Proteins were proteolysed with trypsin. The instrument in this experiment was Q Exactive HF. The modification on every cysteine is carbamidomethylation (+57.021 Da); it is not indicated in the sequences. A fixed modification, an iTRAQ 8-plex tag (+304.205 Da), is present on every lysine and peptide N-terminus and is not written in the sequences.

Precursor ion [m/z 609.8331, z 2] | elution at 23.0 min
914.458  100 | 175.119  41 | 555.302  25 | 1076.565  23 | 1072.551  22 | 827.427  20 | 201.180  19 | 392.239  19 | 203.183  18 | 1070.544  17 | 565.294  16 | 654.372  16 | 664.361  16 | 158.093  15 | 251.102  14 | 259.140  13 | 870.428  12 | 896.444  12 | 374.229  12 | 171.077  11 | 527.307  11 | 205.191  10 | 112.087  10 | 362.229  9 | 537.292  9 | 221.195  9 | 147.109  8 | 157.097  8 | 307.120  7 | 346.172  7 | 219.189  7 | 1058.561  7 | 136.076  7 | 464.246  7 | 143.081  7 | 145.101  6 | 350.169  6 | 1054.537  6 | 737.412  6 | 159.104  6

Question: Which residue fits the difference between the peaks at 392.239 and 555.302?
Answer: The observed gap, 163.063, agrees with the residue mass of tyrosine (Y), 163.063.

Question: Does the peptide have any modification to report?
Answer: Negative.

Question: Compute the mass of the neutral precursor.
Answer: Neutral mass: 1217.652 Da; formula: (m/z − 1.00728) × 2.

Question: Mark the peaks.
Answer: 175.12 = y1; 464.25 = y4; 565.29 = y5; 664.36 = y6; 827.43 = y7; 392.24 = b1; 555.30 = b2; 654.37 = b3; 158.09 = y1-NH3; 259.14 = y2-NH3; 346.17 = y3-NH3; 537.29 = b2-H2O; 737.41 = b4-H2O; 527.31 = a2; 112.09 = imm R-NH3; 136.08 = imm Y

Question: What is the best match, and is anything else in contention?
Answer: SYVTTSTR
How sure: 99%
Competing matches: none in contention

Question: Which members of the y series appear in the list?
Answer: y1, y4, y5, y6 and y7.

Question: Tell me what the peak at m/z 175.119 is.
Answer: The signal at m/z 175.119 corresponds to y1, namely the last residue (R), charge 1+.